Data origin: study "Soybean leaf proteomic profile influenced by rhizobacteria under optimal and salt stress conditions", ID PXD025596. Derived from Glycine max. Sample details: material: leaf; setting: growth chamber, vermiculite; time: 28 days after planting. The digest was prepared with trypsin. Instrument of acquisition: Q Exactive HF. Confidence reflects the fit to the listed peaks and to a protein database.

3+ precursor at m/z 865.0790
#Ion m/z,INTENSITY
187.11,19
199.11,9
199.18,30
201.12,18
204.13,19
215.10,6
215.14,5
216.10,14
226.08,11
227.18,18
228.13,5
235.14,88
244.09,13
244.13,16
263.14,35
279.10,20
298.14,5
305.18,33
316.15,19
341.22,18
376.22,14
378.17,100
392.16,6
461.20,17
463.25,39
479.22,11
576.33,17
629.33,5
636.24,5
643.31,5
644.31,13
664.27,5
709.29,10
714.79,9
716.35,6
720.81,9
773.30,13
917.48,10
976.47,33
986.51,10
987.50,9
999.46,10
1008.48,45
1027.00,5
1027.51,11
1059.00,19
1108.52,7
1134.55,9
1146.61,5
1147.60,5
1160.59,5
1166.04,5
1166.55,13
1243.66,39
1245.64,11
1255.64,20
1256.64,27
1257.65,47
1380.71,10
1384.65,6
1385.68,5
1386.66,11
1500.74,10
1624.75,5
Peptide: VYDVTPFM[Oxidation]EDHPGGDEVLLSATGK
Certainty: 99%
Next best: none
Explained intensity: 66%; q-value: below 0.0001; Observed mass: 2592.215 Da; Stretches of unproven order: V1-Y2, P6-M8, E9-D10, G13-L18, G23-K24
Assignments:
y2 +GK	204.13
y3 +T	305.18
y4 +A	376.22
y5 +S	463.25
y6 +L	576.33
y12	1146.61
y13 +P	1243.66
y14 +H	1380.71
y16 +ED	1624.75
y19²⁺ +PFM[Oxidation]	1008.48
y20²⁺ +T	1059.00
y21²⁺ +V	1108.52
y22²⁺ +D	1166.04
b2 +VY	263.14
b3 +D	378.17
y2-NH3	187.11
y19-CH4SO²⁺	976.47
y19-H2O²⁺	999.46
a2	235.14
internal TP	199.11
internal LL-CO	199.18
internal VT	201.12
internal DV	215.10
internal LL	227.18
internal YD	279.10
internal DVT-H2O	298.14
internal DVT	316.15
internal PFM[Oxidation]	392.16
internal YDVT	479.22
internal PFM[Oxidation]ED	636.24
internal PFM[Oxidation]EDH	773.30
y22²⁺ M+1	1166.55